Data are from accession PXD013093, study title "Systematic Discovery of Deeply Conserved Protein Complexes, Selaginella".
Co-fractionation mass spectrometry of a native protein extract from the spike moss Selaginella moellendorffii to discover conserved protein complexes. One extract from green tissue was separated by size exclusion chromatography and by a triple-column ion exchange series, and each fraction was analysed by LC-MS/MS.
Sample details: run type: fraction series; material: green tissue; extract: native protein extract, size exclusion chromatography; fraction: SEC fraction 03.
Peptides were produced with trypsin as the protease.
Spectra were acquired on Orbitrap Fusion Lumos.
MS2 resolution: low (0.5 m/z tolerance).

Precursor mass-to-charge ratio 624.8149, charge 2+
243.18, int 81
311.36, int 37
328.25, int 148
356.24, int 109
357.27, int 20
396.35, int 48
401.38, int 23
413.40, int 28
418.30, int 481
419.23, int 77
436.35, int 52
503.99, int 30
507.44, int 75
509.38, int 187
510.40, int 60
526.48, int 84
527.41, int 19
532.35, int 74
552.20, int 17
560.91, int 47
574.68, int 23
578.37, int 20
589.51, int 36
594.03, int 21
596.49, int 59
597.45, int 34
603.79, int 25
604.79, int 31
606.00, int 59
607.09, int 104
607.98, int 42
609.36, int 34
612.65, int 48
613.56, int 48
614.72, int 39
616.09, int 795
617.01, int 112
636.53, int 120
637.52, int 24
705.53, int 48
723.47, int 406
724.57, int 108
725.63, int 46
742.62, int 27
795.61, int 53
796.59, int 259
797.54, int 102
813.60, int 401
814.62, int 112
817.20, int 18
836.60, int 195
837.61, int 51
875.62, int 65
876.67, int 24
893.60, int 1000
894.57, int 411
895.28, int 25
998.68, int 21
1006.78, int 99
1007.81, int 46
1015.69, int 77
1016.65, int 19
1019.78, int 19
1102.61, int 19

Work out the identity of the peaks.
616.09 -> prec-H2O++, 418.30 -> b4-H2O, 723.47 -> b7, 813.60 -> y7, 796.59 -> y7-NH3, 836.60 -> b8, 509.38 -> y4-NH3, 636.53 -> b6, 814.62 -> y7 isotope, 724.57 -> b7 isotope, 797.54 -> y7-NH3 isotope, 526.48 -> y4, 507.44 -> a5, 510.40 -> y4-NH3 isotope, 596.49 -> y5-NH3, 795.61 -> y7-H2O, 436.35 -> b4, 837.61 -> b8 isotope, 396.35 -> y3-NH3, 613.56 -> y5, 705.53 -> b7-H2O, 413.40 -> y3, 637.52 -> b6 isotope, 527.41 -> y4 isotope, 1102.61 -> b10

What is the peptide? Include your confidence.
NYASVTSLHEK
Match probability: 85%